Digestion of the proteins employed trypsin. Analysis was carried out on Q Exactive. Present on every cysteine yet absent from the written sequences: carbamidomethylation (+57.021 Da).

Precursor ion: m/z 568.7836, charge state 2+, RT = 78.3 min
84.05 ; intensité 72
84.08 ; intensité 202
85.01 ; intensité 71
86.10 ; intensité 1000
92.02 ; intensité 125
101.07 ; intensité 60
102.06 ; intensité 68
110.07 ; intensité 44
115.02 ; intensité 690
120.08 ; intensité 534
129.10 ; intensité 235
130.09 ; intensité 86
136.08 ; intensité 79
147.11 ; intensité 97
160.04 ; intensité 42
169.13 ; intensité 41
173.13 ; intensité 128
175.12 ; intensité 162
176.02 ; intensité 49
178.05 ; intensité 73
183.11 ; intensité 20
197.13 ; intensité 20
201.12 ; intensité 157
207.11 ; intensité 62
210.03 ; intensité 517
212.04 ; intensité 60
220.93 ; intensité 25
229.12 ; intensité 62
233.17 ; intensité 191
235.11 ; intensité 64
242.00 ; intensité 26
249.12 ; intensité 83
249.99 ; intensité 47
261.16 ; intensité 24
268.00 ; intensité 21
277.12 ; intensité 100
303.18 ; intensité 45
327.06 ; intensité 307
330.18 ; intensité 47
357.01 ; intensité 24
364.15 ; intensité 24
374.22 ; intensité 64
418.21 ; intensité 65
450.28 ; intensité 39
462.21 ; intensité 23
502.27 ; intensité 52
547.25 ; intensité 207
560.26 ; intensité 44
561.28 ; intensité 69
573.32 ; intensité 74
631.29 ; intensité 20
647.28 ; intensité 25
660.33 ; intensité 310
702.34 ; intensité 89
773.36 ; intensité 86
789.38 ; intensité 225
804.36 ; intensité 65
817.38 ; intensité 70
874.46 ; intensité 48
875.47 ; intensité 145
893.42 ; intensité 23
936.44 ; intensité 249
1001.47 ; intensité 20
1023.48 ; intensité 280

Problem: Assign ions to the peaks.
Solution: 86.10 -> immonium L/I; 120.08 -> immonium F; 660.33 -> y5; 1023.48 -> y8; 936.44 -> y7; 789.38 -> y6; 547.25 -> y4; 175.12 -> y1; 201.12 -> b2; 173.13 -> a2; 277.12 -> FE internal; 249.12 -> FE-CO internal; 84.05 -> immonium E-H2O; 102.06 -> immonium E; 418.21 -> y3; 235.11 -> SF internal; 207.11 -> SF-CO internal; 101.07 -> immonium Q; 330.18 -> b3-H2O; 364.15 -> SFE internal; 183.11 -> b2-H2O

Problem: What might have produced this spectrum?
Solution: ISFEIEQDR
Est. probability: 99%
Alternative assignments: none close
Probably co-isolated: KADNMAAALDEAQAAGR, charge 3, m/z 568.28; its peaks: 303.18 -> y3; 374.22 -> y4; 502.27 -> y5; 560.26 -> b5; 631.29 -> b6; 773.36 -> b8; 817.38 -> y8; 1001.47 -> b10